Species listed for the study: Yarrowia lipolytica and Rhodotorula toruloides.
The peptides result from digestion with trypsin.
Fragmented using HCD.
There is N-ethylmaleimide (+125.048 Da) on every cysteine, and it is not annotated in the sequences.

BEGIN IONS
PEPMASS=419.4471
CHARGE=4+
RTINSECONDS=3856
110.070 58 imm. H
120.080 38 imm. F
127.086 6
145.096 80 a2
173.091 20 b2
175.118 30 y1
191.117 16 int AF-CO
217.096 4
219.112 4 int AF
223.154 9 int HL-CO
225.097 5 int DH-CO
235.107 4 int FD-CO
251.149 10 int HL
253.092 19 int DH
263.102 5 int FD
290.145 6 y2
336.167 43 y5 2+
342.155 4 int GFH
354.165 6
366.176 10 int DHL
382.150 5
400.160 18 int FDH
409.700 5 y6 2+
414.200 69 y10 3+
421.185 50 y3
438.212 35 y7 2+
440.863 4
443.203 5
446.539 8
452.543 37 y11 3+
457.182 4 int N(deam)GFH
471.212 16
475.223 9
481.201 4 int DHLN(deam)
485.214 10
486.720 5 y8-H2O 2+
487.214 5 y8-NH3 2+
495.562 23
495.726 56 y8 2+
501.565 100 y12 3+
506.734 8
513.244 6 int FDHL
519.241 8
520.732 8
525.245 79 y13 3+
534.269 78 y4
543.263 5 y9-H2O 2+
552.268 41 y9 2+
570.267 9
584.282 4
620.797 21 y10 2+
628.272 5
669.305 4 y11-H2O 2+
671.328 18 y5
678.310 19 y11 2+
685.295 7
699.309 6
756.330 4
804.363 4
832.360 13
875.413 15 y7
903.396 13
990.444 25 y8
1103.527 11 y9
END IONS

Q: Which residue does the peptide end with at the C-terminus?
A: R, that is, arginine.

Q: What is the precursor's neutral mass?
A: 1673.759 Da, which is the difference m/z − 1.00728 multiplied by 4.

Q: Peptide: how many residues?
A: 14 residues in total.

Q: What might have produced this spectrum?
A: TAFDHLN(deam)GFHLMDR, 0.99

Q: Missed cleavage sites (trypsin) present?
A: There are none.